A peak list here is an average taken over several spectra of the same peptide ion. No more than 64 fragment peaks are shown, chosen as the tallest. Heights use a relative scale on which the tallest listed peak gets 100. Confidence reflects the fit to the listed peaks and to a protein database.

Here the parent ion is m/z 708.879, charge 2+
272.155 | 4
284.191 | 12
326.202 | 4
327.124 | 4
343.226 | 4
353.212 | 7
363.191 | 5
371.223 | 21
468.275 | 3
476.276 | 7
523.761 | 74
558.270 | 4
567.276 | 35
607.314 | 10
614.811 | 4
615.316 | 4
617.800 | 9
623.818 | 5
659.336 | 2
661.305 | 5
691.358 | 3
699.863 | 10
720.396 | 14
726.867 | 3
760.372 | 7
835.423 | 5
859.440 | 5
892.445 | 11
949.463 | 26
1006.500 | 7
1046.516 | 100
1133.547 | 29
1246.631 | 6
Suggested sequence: VALSPGGDLMLTSR (confident)
Modifications: none
Elemental formula: C60H105N17O20S
Calculated mass: 1415.7442 Da
Share of listed intensity explained: 90%
Bonds covered: 11 of 13
Order not shown by the fragments: T12-R14
Fragment assignments:
272.155 | 4 "int ALS"
284.191 | 12 "b3+"
326.202 | 4 "n/a"
327.124 | 4 "int PGGD"
343.226 | 4 "a4+"
353.212 | 7 "b4-H2O+"
363.191 | 5 "y3+"
371.223 | 21 "b4+"
468.275 | 3 "b5+"
476.276 | 7 "y4+"
523.761 | 74 "y10++"
558.270 | 4 "y11-H2O++"
567.276 | 35 "y11++"
607.314 | 10 "y5+"
614.811 | 4 "y12-H2O++"
615.316 | 4 "y12-H2O++ isotope"
617.800 | 9 "n/a"
623.818 | 5 "y12++"
659.336 | 2 "y13++"
661.305 | 5 "n/a"
691.358 | 3 "n/a"
699.863 | 10 "precursor-H2O++"
720.396 | 14 "y6+"
726.867 | 3 "n/a"
760.372 | 7 "n/a"
835.423 | 5 "y7+"
859.440 | 5 "n/a"
892.445 | 11 "y8+"
949.463 | 26 "y9+"
1006.500 | 7 "n/a"
1046.516 | 100 "y10+"
1133.547 | 29 "y11+"
1246.631 | 6 "y12+"

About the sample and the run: The specimen is from Zea mays. Fragmentation: CID.